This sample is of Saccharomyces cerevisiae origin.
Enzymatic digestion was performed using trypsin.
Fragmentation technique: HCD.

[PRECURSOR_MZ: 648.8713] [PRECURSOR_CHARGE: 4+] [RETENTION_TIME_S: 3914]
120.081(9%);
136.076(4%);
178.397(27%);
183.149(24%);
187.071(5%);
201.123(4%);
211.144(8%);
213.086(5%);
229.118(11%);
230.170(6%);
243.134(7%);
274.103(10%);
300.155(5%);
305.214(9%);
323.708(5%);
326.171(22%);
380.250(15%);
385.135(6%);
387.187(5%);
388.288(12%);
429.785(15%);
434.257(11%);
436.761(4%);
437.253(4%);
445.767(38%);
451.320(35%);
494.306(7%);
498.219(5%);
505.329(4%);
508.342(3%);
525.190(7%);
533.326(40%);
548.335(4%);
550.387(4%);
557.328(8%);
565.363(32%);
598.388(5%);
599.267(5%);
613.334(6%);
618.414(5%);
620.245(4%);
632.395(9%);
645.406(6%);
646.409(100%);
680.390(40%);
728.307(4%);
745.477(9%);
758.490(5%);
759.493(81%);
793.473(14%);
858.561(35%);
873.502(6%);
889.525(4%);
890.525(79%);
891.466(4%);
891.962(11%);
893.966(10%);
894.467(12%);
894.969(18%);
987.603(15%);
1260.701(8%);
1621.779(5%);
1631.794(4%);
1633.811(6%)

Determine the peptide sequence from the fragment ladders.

Taking the precursor at m/z 648.8713 with its charge of 4+, we get a neutral mass of 2591.456 Da.

y series, read from the C-terminus, starting from water plus a proton (19.018):
y1 451.320: +432.302 = K(+304.21)
y2 565.363: +114.043 = N
y3 680.390: +115.027 = D
y4 793.473: +113.083 = L/I
y5 890.525: +97.052 = P
Delta (MH+ - last y): 1701.94 = a stretch of undetermined residues

b ladder, read from the N-terminal end, beginning with a proton (1.007):
b1 434.257: +433.250 = E with the terminal +304.21
b2 533.326: +99.069 = V
b3 646.409: +113.083 = L/I
b4 759.493: +113.084 = L/I
b5 858.561: +99.068 = V
b6 987.603: +129.042 = E
b? 1260.701: +273.098 = possibly S + W (order not shown)

Joining the ladders at b 1260.701 and y 890.525: 442.24 = a stretch of undetermined residues

Sequence with mass gaps: (tmtpro)-EVLLVE<gap 273.098><gap 442.24>PLDNK(tmtpro). L is written for L/I.

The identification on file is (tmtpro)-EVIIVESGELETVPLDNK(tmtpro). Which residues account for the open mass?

273.098: SGE, 273.096 by calculation
442.24: LETV, 442.243 by calculation
Peptide mass: 2591.455 Da (calculated).

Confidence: 0.99
Annotation: b(3) (646.409), b(4) (759.493), y(5) (890.525), b(2) (533.326), y(3) (680.390), y(5)++ (445.767), b(5) (858.561), y(1) (451.320), y(2) (565.363), internal PL-CO (183.149), internal PLD (326.171), b(6) (987.603), y(4) (793.473), internal VE (229.118), b(1) (434.257), internal ESG (274.103), tag ion (305.214), internal PL (211.144), b(9) (1260.701), internal EL (243.134), y(5)-NH3 (873.502), internal GE (187.071), internal SGEL (387.187), internal GEL (300.155), a(3) (618.414), y(5)-H2O++ (436.761), y(5)-NH3++ (437.253), a(2) (505.329), internal TV (201.123), y(2)-NH3 (548.335)